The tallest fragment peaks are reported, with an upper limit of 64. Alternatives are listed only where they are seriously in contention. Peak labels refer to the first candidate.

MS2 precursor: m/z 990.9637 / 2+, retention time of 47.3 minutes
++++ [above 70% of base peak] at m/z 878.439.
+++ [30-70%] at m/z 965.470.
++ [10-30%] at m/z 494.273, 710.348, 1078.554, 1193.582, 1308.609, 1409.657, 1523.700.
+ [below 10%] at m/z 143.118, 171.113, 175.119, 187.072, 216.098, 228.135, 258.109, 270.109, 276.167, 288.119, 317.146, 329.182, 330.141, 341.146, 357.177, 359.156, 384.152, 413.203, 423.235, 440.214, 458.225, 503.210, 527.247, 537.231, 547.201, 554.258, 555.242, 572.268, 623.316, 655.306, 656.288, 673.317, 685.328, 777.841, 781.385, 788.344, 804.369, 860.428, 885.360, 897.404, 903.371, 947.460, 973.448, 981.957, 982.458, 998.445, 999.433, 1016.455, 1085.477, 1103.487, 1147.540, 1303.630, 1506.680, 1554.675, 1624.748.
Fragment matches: y1 +R (175.119) | y2 +T (276.167) | y3 +F (423.235) | y4 +A (494.273) | y5 +E (623.316) | y6 +S (710.348) | y7 +A (781.385) | y8 +P (878.439) | y9 +S (965.470) | y10 +L (1078.554) | y11 +D (1193.582) | y12 +D (1308.609) | y13 +T (1409.657) | y14 +N (1523.700) | y15 +T (1624.748) | b2 +VA (171.113) | b3 +G (228.135) | b4 +E (357.177) | b5 +T (458.225) | b6 +N (572.268) | b7 +T (673.317) | b8 +D (788.344) | b9 +D (903.371) | b10 +L (1016.455) | b11 +S (1103.487) | y8-H2O (860.428) | y9-H2O (947.460) | y14-NH3 (1506.680) | y15-NH3^2 (804.369) | y17-NH3^2 (897.404) | b5-H2O (440.214) | b6-H2O (554.258) | b6-NH3 (555.242) | b7-H2O (655.306) | b7-NH3 (656.288) | b9-H2O (885.360) | b10-H2O (998.445) | b10-NH3 (999.433) | b11-H2O (1085.477) | a2 (143.118) | a4 (329.182) | precursor-H2O^2 (981.957) | precursor-NH3^2 (982.458) | internal GE (187.072) | internal TN (216.098) | internal AGE (258.109) | internal GET-H2O (270.109) | internal GET (288.119) | internal TNT (317.146) | internal AGET (359.156) | internal DLSP (413.203)
Candidate peptides: {"VAGETNTDDLSPASEAFTR": "very high, 99%"}
Elemental formula: C82H129N23O34 | Matched intensity: 93% | Bond coverage: 17 of 18 | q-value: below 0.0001

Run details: The study's record names Sulfurospirillum multivorans and Sulfurospirillum cavolei NBRC 109482. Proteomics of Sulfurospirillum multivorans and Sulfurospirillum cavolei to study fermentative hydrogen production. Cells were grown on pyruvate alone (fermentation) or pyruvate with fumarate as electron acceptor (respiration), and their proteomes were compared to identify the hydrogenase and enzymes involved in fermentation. Sample conditions: material: cells; extract: crude extract, short SDS gel cleanup. The proteins underwent trypsin digestion. Instrument: Orbitrap Fusion (fragmentation by HCD).